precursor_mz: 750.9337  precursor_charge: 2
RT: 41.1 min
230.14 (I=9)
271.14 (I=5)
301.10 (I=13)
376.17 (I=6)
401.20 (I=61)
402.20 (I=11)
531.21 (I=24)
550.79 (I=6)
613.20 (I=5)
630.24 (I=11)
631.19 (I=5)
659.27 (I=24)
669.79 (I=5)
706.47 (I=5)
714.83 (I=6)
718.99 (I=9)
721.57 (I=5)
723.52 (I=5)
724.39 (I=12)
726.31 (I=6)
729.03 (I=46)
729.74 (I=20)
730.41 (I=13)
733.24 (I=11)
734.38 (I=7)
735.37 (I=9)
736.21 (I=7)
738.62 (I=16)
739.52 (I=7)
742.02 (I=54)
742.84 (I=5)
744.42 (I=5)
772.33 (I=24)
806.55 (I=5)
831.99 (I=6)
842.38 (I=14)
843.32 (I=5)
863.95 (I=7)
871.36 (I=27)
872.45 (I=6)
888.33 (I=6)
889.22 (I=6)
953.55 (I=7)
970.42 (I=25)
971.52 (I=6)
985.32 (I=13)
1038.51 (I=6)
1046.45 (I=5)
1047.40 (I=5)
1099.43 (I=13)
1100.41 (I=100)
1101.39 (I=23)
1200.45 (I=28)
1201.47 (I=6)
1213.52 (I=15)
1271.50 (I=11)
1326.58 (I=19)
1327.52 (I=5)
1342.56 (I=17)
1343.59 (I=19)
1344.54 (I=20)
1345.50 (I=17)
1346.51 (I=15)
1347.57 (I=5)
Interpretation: [+229.1629]-ATEQLVNDILR
How sure: 99%
Precursor error: +1.2 ppm; Intensity explained: 58%; Bond coverage: 10 of 10; Species: Homo sapiens; Residues the ladder does not order: none
Assigned peaks:
230.14 (I=9) unknown
271.14 (I=5) y2-NH3
301.10 (I=13) b1
376.17 (I=6) unknown
401.20 (I=61) y3
402.20 (I=11) unknown
531.21 (I=24) b3
550.79 (I=6) unknown
613.20 (I=5) y5-NH3
630.24 (I=11) y5
631.19 (I=5) unknown
659.27 (I=24) b4
669.79 (I=5) unknown
706.47 (I=5) unknown
714.83 (I=6) unknown
718.99 (I=9) unknown
721.57 (I=5) unknown
723.52 (I=5) unknown
724.39 (I=12) unknown
726.31 (I=6) unknown
729.03 (I=46) unknown
729.74 (I=20) unknown
730.41 (I=13) unknown
733.24 (I=11) unknown
734.38 (I=7) unknown
735.37 (I=9) unknown
736.21 (I=7) unknown
738.62 (I=16) unknown
739.52 (I=7) unknown
742.02 (I=54) p-H2O++
742.84 (I=5) unknown
744.42 (I=5) unknown
772.33 (I=24) b5
806.55 (I=5) unknown
831.99 (I=6) unknown
842.38 (I=14) y7
843.32 (I=5) y7 13C
863.95 (I=7) unknown
871.36 (I=27) b6
872.45 (I=6) b6 13C
888.33 (I=6) unknown
889.22 (I=6) unknown
953.55 (I=7) y8-NH3
970.42 (I=25) y8
971.52 (I=6) y8 13C
985.32 (I=13) b7
1038.51 (I=6) unknown
1046.45 (I=5) unknown
1047.40 (I=5) unknown
1099.43 (I=13) y9
1100.41 (I=100) b8
1101.39 (I=23) b8 13C
1200.45 (I=28) y10
1201.47 (I=6) y10 13C
1213.52 (I=15) b9
1271.50 (I=11) unknown
1326.58 (I=19) b10
1327.52 (I=5) b10 13C
1342.56 (I=17) unknown
1343.59 (I=19) unknown
1344.54 (I=20) unknown
1345.50 (I=17) unknown
1346.51 (I=15) unknown
1347.57 (I=5) unknown

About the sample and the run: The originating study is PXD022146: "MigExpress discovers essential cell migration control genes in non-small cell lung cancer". Sample organism: Homo sapiens. Conditions of this sample: material: cultured cells (cell lysate); medium: RPMI with 10% FBS. Digestion: trypsin. Instrument: Orbitrap Fusion Lumos, CID. MS2 resolution: low (0.5 m/z tolerance).